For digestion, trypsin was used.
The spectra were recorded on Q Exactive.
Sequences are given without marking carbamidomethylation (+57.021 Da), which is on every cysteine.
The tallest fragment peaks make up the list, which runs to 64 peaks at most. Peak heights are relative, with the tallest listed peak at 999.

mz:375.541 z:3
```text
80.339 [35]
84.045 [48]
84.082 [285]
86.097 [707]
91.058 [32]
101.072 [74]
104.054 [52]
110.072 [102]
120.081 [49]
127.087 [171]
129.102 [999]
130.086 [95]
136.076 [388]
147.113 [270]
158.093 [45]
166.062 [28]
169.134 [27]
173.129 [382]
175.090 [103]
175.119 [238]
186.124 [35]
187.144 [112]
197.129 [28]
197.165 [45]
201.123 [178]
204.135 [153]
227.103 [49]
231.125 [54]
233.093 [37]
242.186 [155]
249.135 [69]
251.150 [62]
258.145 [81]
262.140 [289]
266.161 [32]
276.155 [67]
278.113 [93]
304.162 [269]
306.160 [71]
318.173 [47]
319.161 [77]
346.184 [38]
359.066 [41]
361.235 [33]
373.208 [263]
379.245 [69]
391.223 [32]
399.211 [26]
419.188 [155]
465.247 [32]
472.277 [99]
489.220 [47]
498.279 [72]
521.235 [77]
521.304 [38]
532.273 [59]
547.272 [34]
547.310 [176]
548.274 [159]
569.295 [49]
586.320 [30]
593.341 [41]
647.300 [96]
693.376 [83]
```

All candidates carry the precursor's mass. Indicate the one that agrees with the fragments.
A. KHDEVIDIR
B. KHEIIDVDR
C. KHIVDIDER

Final answer: C, KHIVDIDER. Matched fragment ions of the b and y series: 2 for A, 2 for B and 8 for C.

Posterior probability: 0.99
Annotation:
175.12  y(1)
304.16  y(2)
419.19  y(3)
532.27  y(4)
647.30  y(5)
266.16  b(2)
379.25  b(3)
593.34  b(5)
158.09  y(1)-NH3
249.14  b(2)-NH3
361.24  b(3)-H2O
465.25  internal-HIVD
84.05  Imm-E-H2O
84.08  Imm-K-NH3
86.10  Imm-L/I
110.07  Imm-H